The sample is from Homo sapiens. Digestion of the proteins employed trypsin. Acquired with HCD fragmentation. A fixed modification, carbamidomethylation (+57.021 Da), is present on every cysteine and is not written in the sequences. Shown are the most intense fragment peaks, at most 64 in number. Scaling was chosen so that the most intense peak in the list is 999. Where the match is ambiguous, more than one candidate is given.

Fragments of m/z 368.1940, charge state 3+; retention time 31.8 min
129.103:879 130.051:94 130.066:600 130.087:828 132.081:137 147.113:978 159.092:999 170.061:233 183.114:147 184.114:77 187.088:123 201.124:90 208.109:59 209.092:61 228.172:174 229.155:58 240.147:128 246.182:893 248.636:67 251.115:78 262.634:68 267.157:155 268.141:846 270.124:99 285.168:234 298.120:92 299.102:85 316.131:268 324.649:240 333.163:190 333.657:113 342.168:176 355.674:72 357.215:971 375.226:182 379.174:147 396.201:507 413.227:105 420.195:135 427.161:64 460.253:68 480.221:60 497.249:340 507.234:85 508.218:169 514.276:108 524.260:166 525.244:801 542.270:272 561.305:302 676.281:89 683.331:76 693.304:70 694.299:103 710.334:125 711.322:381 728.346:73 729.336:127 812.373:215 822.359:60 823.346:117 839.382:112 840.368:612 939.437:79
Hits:
- QRQEWEVK [0.99]
Formula: C48H75N15O15 | Theoretical neutral mass: 1101.5567 Da | Error: +3.1 ppm | Explained intensity: 71% | Cleavages seen: 6 of 7 | Organism: Homo sapiens | Residues whose order the peaks leave open: Q1-R2
Peak assignments:
129.103 879 y1-18
130.051 94 none
130.066 600 none
130.087 828 y1-17
132.081 137 none
147.113 978 y1
159.092 999 imm(W)
170.061 233 none
183.114 147 none
184.114 77 none
187.088 123 none
201.124 90 none
208.109 59 none
209.092 61 none
228.172 174 y2-18
229.155 58 y2-17
240.147 128 none
246.182 893 y2
248.636 67 none
251.115 78 none
262.634 68 b4-18^2+
267.157 155 b2-18
268.141 846 b2-17
270.124 99 none
285.168 234 b2
298.120 92 internal EW-18
299.102 85 none
316.131 268 internal EW
324.649 240 none
333.163 190 none
333.657 113 none
342.168 176 none
355.674 72 b5-18^2+
357.215 971 y3-18
375.226 182 y3
379.174 147 none
396.201 507 b3-17
413.227 105 b3
420.195 135 b6-18^2+
427.161 64 none
460.253 68 none
480.221 60 none
497.249 340 none
507.234 85 none
508.218 169 none
514.276 108 a4
524.260 166 b4-18
525.244 801 b4-17
542.270 272 b4
561.305 302 y4
676.281 89 none
683.331 76 none
693.304 70 none
694.299 103 none
710.334 125 b5-18
711.322 381 b5-17
728.346 73 b5
729.336 127 none
812.373 215 none
822.359 60 none
823.346 117 none
839.382 112 b6-18
840.368 612 b6-17
939.437 79 b7-17